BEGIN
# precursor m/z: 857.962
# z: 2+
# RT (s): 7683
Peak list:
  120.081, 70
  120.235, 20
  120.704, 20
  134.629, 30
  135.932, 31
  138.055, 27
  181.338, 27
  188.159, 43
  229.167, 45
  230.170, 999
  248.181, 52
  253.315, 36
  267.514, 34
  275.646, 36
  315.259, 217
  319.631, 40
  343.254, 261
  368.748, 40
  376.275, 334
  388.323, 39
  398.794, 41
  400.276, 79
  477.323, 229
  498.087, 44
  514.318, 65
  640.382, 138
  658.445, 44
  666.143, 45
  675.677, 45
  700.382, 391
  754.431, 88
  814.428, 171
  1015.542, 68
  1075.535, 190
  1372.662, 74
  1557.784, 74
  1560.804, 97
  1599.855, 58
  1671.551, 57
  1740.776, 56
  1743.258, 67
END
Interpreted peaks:
- y1 +K[TMT6plex], 376.28
- y2 +T, 477.32
- y3 +Y, 640.38
- y4 +N, 754.43
- y6 +NF, 1015.54
- y10, 1372.66
- b1 +[TMT6plex]-L, 343.25
- b2 +G, 400.28
- b3 +N, 514.32
- b5 +AD, 700.38
- b6 +N, 814.43
- b8 +FN, 1075.54
- a1, 315.26
- immonium F, 120.08
- whole tag, 230.17
Sequence: [TMT6plex]-LGNADNFNYTK[TMT6plex], 0.99
Elemental formula: C71[13C]8H121N17[15N]2O23 | Monoisotopic mass: 1713.9092 Da | Explained intensity: 75% | Backbone bonds with an ion: 9 of 10 | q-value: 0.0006 | Protein match: Unconventional myosin-Va (MYO5A, Q9Y4I1) | Residues: 279-289 | Species: Homo sapiens | Observed mass: 1713.909 Da | Residues the ladder does not order: A4-D5

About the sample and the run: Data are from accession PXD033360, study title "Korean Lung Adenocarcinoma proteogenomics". Organism: Homo sapiens. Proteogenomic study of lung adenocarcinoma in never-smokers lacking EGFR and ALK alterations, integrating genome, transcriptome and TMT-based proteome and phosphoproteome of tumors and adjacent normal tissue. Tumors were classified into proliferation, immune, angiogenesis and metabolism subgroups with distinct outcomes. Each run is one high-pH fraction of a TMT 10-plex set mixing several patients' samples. Sample conditions: material: lung tissue; clinical group: never-smoker lung adenocarcinoma without EGFR or ALK alteration; extract: tryptic peptides, high-pH reversed-phase fraction, global proteome; fraction: 5. Digestion enzyme: trypsin. Instrument: Q Exactive, HCD.